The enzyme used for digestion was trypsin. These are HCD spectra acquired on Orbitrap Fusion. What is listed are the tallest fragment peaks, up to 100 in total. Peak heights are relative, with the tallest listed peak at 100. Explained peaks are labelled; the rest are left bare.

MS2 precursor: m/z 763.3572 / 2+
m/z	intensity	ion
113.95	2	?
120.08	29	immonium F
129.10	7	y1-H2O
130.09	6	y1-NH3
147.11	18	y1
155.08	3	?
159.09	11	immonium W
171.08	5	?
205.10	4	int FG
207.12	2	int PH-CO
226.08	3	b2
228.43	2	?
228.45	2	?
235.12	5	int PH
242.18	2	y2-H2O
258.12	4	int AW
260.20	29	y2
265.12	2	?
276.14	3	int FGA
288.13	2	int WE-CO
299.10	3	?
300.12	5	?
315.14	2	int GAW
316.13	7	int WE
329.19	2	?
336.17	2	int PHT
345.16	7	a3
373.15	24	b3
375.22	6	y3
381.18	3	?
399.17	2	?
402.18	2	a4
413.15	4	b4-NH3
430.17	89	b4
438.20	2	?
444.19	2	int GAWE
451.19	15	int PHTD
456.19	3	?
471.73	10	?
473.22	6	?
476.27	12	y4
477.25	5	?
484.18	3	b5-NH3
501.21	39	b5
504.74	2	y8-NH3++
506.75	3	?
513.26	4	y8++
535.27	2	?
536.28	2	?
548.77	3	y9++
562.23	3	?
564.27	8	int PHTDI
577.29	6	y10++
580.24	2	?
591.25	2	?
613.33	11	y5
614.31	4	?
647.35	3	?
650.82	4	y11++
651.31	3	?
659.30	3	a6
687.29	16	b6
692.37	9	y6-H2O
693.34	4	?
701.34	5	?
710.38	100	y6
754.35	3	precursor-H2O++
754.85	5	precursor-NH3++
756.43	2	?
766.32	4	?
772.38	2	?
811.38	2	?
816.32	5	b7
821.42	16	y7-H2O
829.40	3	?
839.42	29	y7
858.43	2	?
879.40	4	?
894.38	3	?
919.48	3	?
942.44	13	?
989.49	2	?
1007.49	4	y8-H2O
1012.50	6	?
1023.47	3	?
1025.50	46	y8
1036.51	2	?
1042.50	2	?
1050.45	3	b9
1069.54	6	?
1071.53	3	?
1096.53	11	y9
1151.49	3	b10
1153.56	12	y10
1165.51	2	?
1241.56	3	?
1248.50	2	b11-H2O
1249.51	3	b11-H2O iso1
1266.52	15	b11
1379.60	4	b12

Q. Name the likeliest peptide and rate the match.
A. (pyro)-QNFGAWEPHTDIK
Estimated probability: 0.99
Other candidates: nothing close

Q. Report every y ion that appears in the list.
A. y1, y2, y3, y4, y5, y6, y7, y8, y9, y10 and y11.

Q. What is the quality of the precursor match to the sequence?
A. Error in ppm: +0.1 (calculated m/z 763.3571).